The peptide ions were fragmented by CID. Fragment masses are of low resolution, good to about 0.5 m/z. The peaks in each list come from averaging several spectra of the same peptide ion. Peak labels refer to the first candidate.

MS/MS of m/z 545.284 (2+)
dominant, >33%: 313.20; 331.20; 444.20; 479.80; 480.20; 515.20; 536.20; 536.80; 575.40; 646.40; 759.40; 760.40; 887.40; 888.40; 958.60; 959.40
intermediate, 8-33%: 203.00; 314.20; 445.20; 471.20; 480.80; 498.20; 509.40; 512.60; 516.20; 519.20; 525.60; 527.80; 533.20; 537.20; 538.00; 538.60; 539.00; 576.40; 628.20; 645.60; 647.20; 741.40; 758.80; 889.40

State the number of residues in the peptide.
The peptide has 10 residues.

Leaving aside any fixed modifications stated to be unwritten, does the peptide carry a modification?
No reportable modification.

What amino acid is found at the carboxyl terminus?
The residue is leucine or isoleucine (L/I).

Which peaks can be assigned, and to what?
y2 = 203.00 | y3 = 331.20 | y4 = 444.20 | y5 = 575.40 | b5 = 515.20 | b6 = 646.40 | b7 = 759.40 | b8 = 887.40 | b9 = 958.60 | y3-H2O = 313.20 | b5-NH3 = 498.20 | b6-H2O = 628.20 | b7-H2O = 741.40 | precursor-H2O 2+ = 536.20 | y4 iso1 = 445.20 | b5 iso1 = 516.20 | y5 iso1 = 576.40 | b7 iso1 = 760.40 | b8 iso1 = 888.40 | b9 iso1 = 959.40

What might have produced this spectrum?
LSADQMLQAL
Estimated probability: 99%

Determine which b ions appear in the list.
b5, b6, b7, b8 and b9.